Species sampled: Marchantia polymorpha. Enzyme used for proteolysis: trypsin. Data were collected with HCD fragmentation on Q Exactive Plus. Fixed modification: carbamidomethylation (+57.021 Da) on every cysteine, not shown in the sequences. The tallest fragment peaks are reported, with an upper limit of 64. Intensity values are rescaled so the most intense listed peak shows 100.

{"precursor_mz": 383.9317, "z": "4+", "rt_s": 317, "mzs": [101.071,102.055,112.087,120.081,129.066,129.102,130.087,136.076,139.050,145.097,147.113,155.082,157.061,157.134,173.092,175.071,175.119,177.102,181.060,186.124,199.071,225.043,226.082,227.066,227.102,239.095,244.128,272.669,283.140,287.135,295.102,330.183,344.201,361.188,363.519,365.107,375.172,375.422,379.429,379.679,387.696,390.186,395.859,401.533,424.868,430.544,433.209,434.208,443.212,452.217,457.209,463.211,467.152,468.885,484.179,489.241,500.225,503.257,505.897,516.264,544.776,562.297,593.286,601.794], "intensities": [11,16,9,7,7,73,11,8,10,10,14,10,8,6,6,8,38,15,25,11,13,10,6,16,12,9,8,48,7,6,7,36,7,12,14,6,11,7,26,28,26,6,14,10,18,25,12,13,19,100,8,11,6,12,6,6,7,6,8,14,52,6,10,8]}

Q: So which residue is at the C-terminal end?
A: R = arginine.

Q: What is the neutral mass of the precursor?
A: The calculation (m/z − 1.00728) × 4 returns 1531.698 Da.

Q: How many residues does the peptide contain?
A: 13 amino acid residues.

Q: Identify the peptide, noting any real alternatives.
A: QDSNGKEDDNVRR, very high, 99%

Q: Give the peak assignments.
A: 452.217 [y7^2], 544.776 [y9^2], 272.669 [y4^2], 175.119 [y1], 330.183 [y5^2], 379.679 [precursor-NH3^4], 379.429 [precursor-H2O^4], 387.696 [y6^2], 430.544 [y11^3], 443.212 [y7-H2O^2], 102.055 [immonium E], 227.066 [b2-NH3], 363.519 [y9^3], 516.264 [y8^2], 468.885 [y12^3], 101.071 [a1], 186.124 [internal-GK], 401.533 [y10^3], 593.286 [y10-NH3^2], 112.087 [immonium R-NH3], 601.794 [y10^2], 484.179 [b5-H2O], 226.082 [b2-H2O]

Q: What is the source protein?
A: Zinc finger CCCH domain-containing protein 19 (Mp_4g08690, A0AAF6B7U4), residues 253 to 265 (other genes whose proteins hold it: 1).